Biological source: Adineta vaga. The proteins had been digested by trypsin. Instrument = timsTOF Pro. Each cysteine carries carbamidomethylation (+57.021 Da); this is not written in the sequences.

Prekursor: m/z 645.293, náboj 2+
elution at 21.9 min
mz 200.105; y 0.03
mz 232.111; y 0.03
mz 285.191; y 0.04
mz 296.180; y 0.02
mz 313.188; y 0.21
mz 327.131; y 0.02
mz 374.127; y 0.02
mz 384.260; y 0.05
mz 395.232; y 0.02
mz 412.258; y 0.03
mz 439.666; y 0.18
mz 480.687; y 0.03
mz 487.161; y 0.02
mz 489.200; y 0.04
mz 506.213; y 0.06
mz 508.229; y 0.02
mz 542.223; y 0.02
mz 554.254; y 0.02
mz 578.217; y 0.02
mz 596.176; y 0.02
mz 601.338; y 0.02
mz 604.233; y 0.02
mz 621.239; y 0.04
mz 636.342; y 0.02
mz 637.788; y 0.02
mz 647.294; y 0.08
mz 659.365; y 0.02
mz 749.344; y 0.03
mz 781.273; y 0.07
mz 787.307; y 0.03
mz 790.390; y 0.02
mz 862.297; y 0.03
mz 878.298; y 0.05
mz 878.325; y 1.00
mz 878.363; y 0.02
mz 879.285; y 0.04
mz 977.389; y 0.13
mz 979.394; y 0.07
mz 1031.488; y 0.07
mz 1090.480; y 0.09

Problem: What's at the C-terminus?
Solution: Arginine (R).

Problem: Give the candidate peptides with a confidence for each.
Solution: AQLVPCDNCGR
Conf.: 99%

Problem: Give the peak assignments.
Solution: 200.105 is b2, 285.191 is a3, 313.188 is b3, 384.260 is a4, 395.232 is b4-NH3, 412.258 is b4, 439.666 is y7++, 480.687 is y8-NH3++, 487.161 is internal-PCDN, 489.200 is y8++, 506.213 is y4, 621.239 is y5, 781.273 is y6, 878.325 is y7, 977.389 is y8, 1090.480 is y9